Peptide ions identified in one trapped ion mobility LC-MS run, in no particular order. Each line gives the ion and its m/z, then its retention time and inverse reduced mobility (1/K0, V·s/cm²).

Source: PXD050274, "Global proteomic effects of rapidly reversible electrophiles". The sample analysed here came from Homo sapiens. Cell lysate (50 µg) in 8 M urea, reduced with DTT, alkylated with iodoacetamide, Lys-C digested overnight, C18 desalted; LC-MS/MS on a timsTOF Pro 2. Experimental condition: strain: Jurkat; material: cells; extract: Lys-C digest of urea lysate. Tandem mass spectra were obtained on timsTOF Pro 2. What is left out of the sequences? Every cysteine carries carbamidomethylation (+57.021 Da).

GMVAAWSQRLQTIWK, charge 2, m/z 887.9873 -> 1/K0 1.163, RT 40.9 min
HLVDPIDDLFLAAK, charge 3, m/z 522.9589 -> 1/K0 0.832, RT 44.1 min
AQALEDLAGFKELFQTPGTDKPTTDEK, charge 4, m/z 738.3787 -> 1/K0 0.935, RT 40.7 min
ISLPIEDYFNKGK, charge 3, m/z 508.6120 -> 1/K0 0.822, RT 37.9 min
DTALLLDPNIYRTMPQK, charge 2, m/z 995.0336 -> 1/K0 1.225, RT 38.1 min
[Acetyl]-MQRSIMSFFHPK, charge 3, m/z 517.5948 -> 1/K0 0.812, RT 40.8 min
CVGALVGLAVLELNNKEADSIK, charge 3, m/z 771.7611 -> 1/K0 1.099, RT 45.2 min
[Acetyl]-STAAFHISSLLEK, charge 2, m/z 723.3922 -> 1/K0 1.037, RT 40.6 min
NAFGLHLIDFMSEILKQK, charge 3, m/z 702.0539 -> 1/K0 0.947, RT 51.7 min
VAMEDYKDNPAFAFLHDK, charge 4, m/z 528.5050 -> 1/K0 0.851, RT 36.3 min
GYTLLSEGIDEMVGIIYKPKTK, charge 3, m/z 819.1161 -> 1/K0 0.999, RT 48.4 min
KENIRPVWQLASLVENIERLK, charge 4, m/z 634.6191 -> 1/K0 0.922, RT 45.8 min
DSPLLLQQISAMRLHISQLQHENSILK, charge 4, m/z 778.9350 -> 1/K0 0.978, RT 44.3 min
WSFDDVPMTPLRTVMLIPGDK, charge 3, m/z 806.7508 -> 1/K0 0.926, RT 48.4 min
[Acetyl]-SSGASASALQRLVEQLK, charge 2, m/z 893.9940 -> 1/K0 1.208, RT 45.2 min
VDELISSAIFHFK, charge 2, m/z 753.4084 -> 1/K0 1.087, RT 41.0 min
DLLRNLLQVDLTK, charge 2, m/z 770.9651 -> 1/K0 1.074, RT 44.9 min
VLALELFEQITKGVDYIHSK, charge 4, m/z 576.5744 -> 1/K0 0.846, RT 50.2 min
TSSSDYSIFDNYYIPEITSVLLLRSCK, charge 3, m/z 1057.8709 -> 1/K0 1.219, RT 53.7 min
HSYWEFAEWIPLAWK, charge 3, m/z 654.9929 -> 1/K0 0.920, RT 51.8 min
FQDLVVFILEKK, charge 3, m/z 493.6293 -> 1/K0 0.812, RT 43.7 min
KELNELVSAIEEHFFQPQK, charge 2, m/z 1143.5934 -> 1/K0 1.261, RT 46.1 min
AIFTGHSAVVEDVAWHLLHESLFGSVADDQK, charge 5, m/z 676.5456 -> 1/K0 0.936, RT 49.9 min
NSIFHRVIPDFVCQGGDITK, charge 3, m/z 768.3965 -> 1/K0 0.960, RT 35.1 min
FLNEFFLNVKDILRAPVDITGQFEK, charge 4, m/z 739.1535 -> 1/K0 0.925, RT 51.9 min
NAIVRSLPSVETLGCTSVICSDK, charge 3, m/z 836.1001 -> 1/K0 0.960, RT 35.7 min
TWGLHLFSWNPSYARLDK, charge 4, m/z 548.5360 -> 1/K0 0.874, RT 41.2 min
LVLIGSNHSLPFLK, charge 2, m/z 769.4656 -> 1/K0 1.092, RT 39.5 min
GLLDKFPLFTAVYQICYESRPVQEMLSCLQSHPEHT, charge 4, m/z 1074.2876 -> 1/K0 1.161, RT 55.2 min
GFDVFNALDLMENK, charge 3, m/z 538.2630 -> 1/K0 0.829, RT 49.7 min
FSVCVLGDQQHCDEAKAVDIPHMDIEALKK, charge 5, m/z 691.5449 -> 1/K0 0.964, RT 35.3 min
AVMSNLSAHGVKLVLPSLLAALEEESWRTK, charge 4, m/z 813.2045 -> 1/K0 1.092, RT 47.9 min
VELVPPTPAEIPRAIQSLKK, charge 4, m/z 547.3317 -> 1/K0 0.854, RT 37.7 min
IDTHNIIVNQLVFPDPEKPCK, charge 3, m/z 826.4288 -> 1/K0 1.002, RT 37.0 min
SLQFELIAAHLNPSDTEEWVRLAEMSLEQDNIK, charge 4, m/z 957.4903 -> 1/K0 1.113, RT 53.6 min
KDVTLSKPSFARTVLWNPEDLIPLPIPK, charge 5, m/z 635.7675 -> 1/K0 0.947, RT 46.1 min
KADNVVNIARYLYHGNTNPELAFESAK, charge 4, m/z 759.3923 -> 1/K0 0.935, RT 37.0 min
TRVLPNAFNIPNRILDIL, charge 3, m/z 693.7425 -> 1/K0 0.865, RT 48.9 min
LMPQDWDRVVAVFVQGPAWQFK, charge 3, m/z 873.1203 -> 1/K0 0.975, RT 53.6 min
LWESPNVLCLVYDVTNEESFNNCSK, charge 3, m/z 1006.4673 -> 1/K0 1.033, RT 53.4 min
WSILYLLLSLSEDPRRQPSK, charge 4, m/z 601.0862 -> 1/K0 0.827, RT 53.6 min